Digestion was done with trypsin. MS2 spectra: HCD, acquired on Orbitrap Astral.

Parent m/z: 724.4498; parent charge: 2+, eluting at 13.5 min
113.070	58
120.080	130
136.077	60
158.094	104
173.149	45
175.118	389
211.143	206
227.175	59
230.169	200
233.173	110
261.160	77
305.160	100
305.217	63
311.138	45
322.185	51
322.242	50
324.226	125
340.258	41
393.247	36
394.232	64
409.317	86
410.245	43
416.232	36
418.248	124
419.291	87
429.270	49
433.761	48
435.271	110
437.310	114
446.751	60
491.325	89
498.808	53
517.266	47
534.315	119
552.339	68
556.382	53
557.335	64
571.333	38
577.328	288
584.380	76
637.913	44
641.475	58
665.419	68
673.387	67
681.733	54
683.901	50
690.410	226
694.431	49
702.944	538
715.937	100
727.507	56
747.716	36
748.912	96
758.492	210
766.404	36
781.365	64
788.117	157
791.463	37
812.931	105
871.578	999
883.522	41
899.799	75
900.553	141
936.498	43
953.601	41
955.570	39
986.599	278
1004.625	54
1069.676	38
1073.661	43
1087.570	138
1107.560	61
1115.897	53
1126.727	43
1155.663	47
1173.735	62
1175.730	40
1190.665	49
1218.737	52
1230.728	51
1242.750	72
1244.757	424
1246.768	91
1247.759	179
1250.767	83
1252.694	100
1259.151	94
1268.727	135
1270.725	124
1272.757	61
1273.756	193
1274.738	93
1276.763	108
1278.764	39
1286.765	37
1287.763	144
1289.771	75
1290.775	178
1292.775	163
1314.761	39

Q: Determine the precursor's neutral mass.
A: Mass (neutral) 1446.885 Da, computed as (m/z − 1.00728) × 2.

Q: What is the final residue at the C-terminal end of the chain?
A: Arginine, i.e. R.

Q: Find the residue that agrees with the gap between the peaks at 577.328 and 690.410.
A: The spacing of 113.082 matches leucine or isoleucine (L/I), whose residue mass is 113.084.

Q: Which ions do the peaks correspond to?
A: y1 at 175.118; y2 at 322.185; y3 at 435.271; y6 at 758.492; y7 at 871.578; y8 at 986.599; b2 at 577.328; b3 at 690.410; b4(2+) at 394.232; b5 at 900.553; b7 at 1126.727; y1-NH3 at 158.094; y2-NH3 at 305.160; y3-NH3 at 418.248; b3-NH3 at 673.387; b5-NH3 at 883.522; b6-NH3(2+) at 498.808; prec-NH3(2+) at 715.937; int. LPL at 324.226; int. LLL at 340.258; int. LPLL at 437.310; int. PLLLF at 584.380; Imm-F at 120.080

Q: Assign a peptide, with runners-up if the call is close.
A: (+304.21)-R(+0.98)DLPLLLFR, probability 0.90

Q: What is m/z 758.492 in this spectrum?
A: Ion y6 is the peak at m/z 758.492: the last 6 residues (PLLLFR), charge 1+.